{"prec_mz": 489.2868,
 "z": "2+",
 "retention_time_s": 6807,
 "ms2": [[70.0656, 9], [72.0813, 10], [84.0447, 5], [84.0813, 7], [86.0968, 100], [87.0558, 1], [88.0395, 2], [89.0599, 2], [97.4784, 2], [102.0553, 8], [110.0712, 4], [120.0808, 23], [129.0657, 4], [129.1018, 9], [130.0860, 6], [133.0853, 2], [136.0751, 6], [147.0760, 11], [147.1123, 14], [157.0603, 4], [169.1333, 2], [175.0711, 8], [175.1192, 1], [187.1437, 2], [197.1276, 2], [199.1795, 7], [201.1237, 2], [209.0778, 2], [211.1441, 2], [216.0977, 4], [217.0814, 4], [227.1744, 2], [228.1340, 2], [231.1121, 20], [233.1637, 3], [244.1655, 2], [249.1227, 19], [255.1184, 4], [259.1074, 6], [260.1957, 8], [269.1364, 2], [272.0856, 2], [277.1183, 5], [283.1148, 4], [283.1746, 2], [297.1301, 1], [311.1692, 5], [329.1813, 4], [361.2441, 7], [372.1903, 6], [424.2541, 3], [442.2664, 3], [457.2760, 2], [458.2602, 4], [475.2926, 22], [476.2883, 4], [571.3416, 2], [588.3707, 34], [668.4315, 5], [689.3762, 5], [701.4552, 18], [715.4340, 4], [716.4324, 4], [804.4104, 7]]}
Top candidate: EFLLNTLK
Confidence in the match: 99%
Runners-up: none in contention
Modified residues: none
Molecular formula: C46H76N10O13
Precursor error: -0.3 ppm
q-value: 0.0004
From protein: Endoplasmic reticulum transmembrane helix translocase (SPF1, P39986)
Peak labels: 84.0447 immonium E-H2O, 84.0813 immonium K-NH3, 86.0968 immonium L/I, 87.0558 immonium N, 102.0553 a1, 120.0808 immonium F, 129.1018 y1-H2O, 130.0860 y1-NH3, 147.1123 y1, 199.1795 LL-CO internal, 216.0977 NT internal, 227.1744 LL internal, 228.1340 LN internal, 249.1227 a2, 259.1074 b2-H2O, 260.1957 y2, 277.1183 b2, 311.1692 LNT-H2O internal, 329.1813 LNT internal, 361.2441 y3, 372.1903 b3-H2O, 442.2664 LLNT internal, 457.2760 y4-H2O, 458.2602 y4-NH3, 571.3416 y5-NH3, 588.3707 y5, 701.4552 y6

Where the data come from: This one is from Saccharomyces cerevisiae. The sample: material: whole cell lysate, affinity pulldown eluate; medium: YPD; time: mid-exponential phase. Enzymatic digestion was performed using trypsin. The measurements were made on Q Exactive.